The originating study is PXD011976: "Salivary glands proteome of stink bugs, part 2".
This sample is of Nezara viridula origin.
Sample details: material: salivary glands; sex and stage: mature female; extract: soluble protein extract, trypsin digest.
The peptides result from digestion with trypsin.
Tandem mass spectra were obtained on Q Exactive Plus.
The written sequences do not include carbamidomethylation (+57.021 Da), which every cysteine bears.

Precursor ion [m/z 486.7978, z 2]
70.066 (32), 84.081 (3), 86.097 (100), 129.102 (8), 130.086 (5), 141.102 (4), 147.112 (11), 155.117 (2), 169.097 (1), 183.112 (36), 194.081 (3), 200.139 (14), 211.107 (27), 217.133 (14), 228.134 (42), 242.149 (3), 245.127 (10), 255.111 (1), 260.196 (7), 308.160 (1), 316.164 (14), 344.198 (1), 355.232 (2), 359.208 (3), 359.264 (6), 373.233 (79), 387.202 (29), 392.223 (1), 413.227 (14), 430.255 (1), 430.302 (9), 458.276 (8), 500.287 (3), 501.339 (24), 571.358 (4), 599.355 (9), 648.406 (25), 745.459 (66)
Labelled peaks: L/I immonium at 86.097 | y7²⁺ at 373.233 | y7 at 745.459 | b2 at 228.134 | P immonium at 70.066 | int. PFAA at 387.202 | b2-NH3 at 211.107 | y6 at 648.406 | y5 at 501.339 | int. PF-CO at 217.133 | int. PFA at 316.164 | a2 at 200.139 | y1 at 147.112 | int. PF at 245.127 | y4 at 430.302 | int. PFAAVL at 599.355 | y1-H2O at 129.102 | y2 at 260.196 | y3 at 359.264 | y1-NH3 at 130.086 | int. AAV at 242.149 | K-NH3 immonium at 84.081 | int. AAVL at 355.232 | b3-NH3 at 308.160 | y8²⁺ at 430.255
Suggested sequence: LNPFAAVLK
Confidence: high, 99%
Runners-up: none
Modifications: none
Formula: C47H77N11O11
Mass error: +0.7 ppm
Intensity explained: 87%
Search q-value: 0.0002
Measured neutral mass: 971.581 Da
Order not shown by the fragments: none